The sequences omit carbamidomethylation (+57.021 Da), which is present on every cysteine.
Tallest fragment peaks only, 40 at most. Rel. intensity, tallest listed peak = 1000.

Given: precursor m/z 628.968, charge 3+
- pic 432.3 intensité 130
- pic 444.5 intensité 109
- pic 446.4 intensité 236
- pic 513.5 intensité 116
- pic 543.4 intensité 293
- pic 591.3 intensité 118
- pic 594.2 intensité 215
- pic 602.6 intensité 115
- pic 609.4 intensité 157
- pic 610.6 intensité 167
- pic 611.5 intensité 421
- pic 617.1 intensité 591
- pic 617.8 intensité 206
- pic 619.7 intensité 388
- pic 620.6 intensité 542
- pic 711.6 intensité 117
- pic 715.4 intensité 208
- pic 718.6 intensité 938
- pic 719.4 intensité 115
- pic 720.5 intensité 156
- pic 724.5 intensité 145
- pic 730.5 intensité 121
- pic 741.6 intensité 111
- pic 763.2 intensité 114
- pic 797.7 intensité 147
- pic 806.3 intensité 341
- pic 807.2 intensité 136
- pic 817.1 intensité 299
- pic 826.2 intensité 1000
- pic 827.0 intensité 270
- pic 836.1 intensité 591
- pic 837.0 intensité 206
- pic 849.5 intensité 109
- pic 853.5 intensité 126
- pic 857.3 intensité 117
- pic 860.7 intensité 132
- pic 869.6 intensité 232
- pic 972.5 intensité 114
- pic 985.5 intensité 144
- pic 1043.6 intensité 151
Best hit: FSGGTPDKLEEDYTVAR - high
Chemical formula: C82H125N21O30
Intensity explained: 34%
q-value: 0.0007
Measured neutral mass: 1883.882 Da
Explained peaks: 432.3 is b5-H2O, 446.4 is y4, 609.4 is y5, 711.6 is b13-H2O++, 718.6 is y12++, 720.5 is b13++, 724.5 is y6, 797.7 is y14++, 826.2 is y15++, 853.5 is y7, 869.6 is y16++

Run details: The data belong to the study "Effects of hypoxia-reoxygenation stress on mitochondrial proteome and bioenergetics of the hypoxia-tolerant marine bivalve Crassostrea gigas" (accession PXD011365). Taxon: Magallana gigas. Recorded for this sample: material: gill mitochondria; extract: phosphoprotein-enriched mitochondrial proteins. Digest: trypsin. Fragment m/z values are accurate only to about 0.5.